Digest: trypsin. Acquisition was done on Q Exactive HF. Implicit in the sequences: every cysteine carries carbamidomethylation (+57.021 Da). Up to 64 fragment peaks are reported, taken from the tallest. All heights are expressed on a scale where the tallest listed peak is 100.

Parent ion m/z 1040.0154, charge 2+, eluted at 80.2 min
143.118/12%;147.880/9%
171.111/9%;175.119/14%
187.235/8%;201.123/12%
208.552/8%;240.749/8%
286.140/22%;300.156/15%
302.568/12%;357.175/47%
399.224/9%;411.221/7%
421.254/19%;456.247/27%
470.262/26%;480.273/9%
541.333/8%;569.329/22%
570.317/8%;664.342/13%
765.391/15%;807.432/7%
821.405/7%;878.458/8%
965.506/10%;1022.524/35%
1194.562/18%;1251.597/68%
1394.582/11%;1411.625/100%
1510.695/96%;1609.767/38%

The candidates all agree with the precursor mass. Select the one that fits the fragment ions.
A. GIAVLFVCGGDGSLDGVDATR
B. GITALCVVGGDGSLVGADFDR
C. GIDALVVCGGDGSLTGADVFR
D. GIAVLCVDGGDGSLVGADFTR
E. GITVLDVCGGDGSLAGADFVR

C fits best. Count the b and y ions that match: 2 for A, 2 for B, 16 for C, 8 for D and 4 for E.

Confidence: firm
Ion assignments: a2 (143.12), b2 (171.11), y1 (175.12), internal SL (201.12), b3 (286.14), internal IDA (300.16), b4 (357.18), internal DALV (399.22), y3 (421.25), b5 (470.26), a6 (541.33), b6 (569.33), y6 (664.34), y7 (765.39), y9 (965.51), y10 (1022.52), y12 (1194.56), y13 (1251.60), y14-NH3 (1394.58), y14 (1411.63), y15 (1510.70), y16 (1609.77)